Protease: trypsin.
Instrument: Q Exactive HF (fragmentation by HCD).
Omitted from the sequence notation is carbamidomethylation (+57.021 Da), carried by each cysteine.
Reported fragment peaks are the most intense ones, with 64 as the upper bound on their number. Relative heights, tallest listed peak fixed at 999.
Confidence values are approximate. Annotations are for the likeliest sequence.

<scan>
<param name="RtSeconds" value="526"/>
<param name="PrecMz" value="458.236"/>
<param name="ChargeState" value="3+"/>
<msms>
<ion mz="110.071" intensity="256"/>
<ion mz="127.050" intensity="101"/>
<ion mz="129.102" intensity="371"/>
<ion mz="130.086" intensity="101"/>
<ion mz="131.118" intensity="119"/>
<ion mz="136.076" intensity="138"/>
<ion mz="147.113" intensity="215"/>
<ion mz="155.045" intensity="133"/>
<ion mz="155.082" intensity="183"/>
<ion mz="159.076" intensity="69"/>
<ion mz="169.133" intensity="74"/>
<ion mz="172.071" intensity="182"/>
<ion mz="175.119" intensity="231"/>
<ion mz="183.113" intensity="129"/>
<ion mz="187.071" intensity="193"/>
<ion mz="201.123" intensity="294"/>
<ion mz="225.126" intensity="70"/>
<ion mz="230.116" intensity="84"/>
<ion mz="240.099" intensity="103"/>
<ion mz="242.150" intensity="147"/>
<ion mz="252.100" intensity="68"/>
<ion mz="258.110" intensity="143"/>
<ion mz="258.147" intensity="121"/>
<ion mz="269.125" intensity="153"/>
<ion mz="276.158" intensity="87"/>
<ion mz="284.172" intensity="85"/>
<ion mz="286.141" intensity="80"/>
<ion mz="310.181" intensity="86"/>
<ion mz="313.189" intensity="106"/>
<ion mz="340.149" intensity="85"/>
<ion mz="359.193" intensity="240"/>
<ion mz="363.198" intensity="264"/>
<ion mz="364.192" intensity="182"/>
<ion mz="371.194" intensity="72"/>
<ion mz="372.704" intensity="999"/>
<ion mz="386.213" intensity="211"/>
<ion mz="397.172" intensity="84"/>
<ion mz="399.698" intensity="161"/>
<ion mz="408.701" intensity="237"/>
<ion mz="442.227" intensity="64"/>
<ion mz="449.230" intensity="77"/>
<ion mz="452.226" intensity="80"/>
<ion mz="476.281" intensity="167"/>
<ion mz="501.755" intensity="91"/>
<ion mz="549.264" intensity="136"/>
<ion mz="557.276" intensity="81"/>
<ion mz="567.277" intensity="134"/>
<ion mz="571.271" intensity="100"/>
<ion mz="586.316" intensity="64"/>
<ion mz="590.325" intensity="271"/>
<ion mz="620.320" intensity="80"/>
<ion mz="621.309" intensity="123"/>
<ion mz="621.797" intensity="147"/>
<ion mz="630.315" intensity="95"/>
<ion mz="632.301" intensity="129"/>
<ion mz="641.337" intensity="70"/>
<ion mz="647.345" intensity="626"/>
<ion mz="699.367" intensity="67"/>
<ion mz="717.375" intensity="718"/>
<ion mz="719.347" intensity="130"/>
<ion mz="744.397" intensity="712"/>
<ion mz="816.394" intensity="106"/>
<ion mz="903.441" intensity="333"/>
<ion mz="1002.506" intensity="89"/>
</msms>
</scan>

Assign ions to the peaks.
147.113 y_1 +K; 276.158 y_2 +E; 620.320 y_5 +SKE; 717.375 y_6 +P; 359.193 y_6(2+); 903.441 y_8 +GE; 452.226 y_8(2+); 1002.506 y_9 +V; 501.755 y_9(2+); 630.315 y_11(2+) +QE; 242.150 b_2 +IQ; 371.194 b_3 +E; 129.102 y_1-18; 130.086 y_1-17; 258.147 y_2-18; 699.367 y_6-18; 557.276 y_10-18(2+); 621.309 y_11-18(2+); 621.797 y_11-17(2+); 225.126 b_2-17; 286.141 int EVG; 313.189 int PSK; 442.227 int EPSK; 571.271 int PSKEE

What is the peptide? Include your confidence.
IQEVGEPSKEEK
Reliability: 99%